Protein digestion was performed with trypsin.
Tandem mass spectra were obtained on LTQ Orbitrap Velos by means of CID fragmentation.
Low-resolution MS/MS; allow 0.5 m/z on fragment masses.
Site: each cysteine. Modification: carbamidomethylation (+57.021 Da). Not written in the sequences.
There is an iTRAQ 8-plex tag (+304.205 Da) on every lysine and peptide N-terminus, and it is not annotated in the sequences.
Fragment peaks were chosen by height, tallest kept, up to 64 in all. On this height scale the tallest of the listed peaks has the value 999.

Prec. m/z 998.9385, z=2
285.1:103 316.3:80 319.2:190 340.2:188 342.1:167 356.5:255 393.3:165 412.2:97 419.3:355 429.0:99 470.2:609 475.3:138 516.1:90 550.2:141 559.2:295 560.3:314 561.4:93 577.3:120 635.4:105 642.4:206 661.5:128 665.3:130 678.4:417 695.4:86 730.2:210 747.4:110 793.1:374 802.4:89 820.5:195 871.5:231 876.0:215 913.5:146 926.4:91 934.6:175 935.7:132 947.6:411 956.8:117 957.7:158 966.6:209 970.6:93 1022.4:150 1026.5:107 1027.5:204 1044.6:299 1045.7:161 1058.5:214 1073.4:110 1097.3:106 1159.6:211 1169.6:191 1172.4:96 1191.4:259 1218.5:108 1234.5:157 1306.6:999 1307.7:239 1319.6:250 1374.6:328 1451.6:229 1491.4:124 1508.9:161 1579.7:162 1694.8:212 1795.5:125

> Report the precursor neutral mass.
1995.862 Da, where the mass equals 2 times (m/z − 1.00728).

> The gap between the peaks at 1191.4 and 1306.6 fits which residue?
The spacing of 115.2 matches aspartate (D), whose residue mass is 115.0.

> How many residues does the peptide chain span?
Length: 15 residues.

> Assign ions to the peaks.
b9 = 1306.6, b4 = 678.4, a6 = 947.6, b1 = 419.3, b3-NH3 = 560.3, b7-H2O = 1044.6, b3-H2O = 559.2, b8 = 1191.4, y11 = 1319.6, b9 isotope = 1307.7, b13++ = 876.0, y10 = 1159.6, b5-H2O = 820.5, b7-H2O isotope = 1045.7, b6-H2O = 957.7, y9 = 1022.4, b4-NH3 = 661.5, b3 = 577.3, b3-NH3 isotope = 561.4

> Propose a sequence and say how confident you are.
  NSATCHSEDSDLEID | almost certain

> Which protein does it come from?
Phosducin-like protein (Pdcl, Q63737, Rattus norvegicus), residues 287 to 301.

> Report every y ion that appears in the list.
y9, y10 and y11.

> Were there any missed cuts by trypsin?
There are none.

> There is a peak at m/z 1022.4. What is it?
The identity of the m/z 1022.4 peak is y9: the last 9 residues (SEDSDLEID), charge 1+.